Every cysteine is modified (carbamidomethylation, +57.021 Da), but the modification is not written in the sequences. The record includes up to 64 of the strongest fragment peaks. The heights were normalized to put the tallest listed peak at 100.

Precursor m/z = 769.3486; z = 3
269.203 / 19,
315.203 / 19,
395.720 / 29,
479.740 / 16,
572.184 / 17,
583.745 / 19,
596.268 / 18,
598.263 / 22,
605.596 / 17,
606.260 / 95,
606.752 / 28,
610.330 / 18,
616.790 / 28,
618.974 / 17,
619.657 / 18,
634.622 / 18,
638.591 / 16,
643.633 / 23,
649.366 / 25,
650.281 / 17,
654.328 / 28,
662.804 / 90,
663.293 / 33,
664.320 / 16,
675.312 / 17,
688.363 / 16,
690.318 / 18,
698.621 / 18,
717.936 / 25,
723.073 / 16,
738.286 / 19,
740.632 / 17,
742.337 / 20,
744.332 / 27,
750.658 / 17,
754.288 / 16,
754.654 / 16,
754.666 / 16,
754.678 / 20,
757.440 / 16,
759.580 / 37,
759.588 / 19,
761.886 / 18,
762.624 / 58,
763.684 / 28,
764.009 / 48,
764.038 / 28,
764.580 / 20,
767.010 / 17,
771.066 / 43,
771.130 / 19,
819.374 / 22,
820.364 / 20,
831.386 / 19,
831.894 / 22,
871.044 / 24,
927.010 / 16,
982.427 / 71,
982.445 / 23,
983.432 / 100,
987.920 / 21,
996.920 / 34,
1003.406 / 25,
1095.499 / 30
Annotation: 315.203 y3; 690.318 y6; 819.374 y7; 982.427 y8; 1095.499 y9; 616.790 y10^2+; 1003.406 b7; 606.260 b9^2+; 662.804 b10^2+; 744.332 b11^2+; 987.920 b15-17^2+; 763.684 p-17^3+
Proposed peptide: YFRDEYEAHLYENTCPAK (good, 90%)
Chemical formula: C103H144N26O33S
Precursor mass error: +5.6 ppm
Matched intensity: 28%
Backbone bonds with an ion: 7 of 17

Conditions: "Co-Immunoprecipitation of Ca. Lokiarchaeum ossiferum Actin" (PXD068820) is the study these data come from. The sample comes from Candidatus Lokiarchaeum ossiferum. Experimental condition: material: formaldehyde-crosslinked cell lysate; treatment: IgG beads (control); extract: immunoprecipitation, on-bead digest. Protein cleavage by trypsin. Spectrometer: timsTOF HT.